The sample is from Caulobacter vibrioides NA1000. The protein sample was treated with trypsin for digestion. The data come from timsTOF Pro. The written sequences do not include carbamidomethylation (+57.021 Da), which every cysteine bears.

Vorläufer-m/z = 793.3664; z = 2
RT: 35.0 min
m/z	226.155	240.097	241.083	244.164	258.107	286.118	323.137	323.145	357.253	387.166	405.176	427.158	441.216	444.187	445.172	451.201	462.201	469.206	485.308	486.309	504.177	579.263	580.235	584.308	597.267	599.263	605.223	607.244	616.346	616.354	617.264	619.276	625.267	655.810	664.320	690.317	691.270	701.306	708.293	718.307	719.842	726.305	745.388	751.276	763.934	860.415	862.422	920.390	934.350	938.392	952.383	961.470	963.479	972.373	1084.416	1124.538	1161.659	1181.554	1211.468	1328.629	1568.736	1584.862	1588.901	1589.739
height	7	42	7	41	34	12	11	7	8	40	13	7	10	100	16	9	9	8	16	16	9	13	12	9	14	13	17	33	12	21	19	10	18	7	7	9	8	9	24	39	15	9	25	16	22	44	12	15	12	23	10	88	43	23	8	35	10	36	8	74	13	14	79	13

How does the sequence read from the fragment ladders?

Precursor m/z = 793.3664, charge = 2+, neutral mass = 1584.718 Da.

y series (read from the C-terminus; start 19.018, water plus a proton):
y2 244.164: +225.146 = a gap consistent with K + P
y3 357.253: +113.089 = L/I
y4 485.308: +128.055 = Q
y5 616.346: +131.038 = M
y6 745.388: +129.042 = E
y7 860.415: +115.027 = possibly D
y8 961.470: +101.055 = T
y9 1124.538: +163.068 = Y
y10 1181.554: +57.016 = G
y11 1328.629: +147.075 = F
The gap from the last y ion to the whole peptide (MH+) is 257.10, which corresponds to a gap consistent with A + W, or C(+57.02) + P, or E + Q

b series, read from the N-terminus, beginning at a proton (1.007):
b2 258.107: +257.100 = a gap consistent with A + W, or C(+57.02) + P, or E + Q
b3 405.176: +147.069 = F
b4 462.201: +57.025 = G
b5 625.267: +163.066 = Y
b6 726.305: +101.038 = T

Partial sequence: (257.100 Da)FGYT(115.027 Da)EMQL(225.146 Da). L = Leu or Ile.

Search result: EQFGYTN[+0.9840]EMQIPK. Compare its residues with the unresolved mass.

- EQ: calculated 257.101, observed 257.100
- N[+0.9840]: calculated 115.027, observed 115.027
- PK: calculated 225.148, observed 225.146
Total: 1584.713 Da calculated, 1584.718 Da from the precursor.

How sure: confident, 99%
Fragment ions:
| m/z | ion |
|---|---|
| 444.187 | b4-H2O |
| 961.470 | y8 |
| 1328.629 | y11 |
| 860.415 | y7 |
| 240.097 | b2-H2O |
| 244.164 | y2 |
| 387.166 | b3-H2O |
| 1181.554 | y10 |
| 1124.538 | y9 |
| 258.107 | b2 |
| 607.244 | b5-H2O |
| 745.388 | y6 |
| 708.293 | b6-H2O |
| 625.267 | b5 |
| 445.172 | b4-NH3 |
| 485.308 | y4 |
| 719.842 | y12-H2O 2+ |
| 597.267 | a5 |
| 405.176 | b3 |
| 616.346 | y5 |
| 952.383 | b8-H2O |
| 462.201 | b4 |
| 504.177 | int(N[+0.9840]EMQ) |
| 726.305 | b6 |
| 357.253 | y3 |
| 1211.468 | b10-H2O |
| 469.206 | int(FGYT) |
| 655.810 | y11-H2O 2+ |
| 241.083 | b2-NH3 |
| 226.155 | y2-H2O |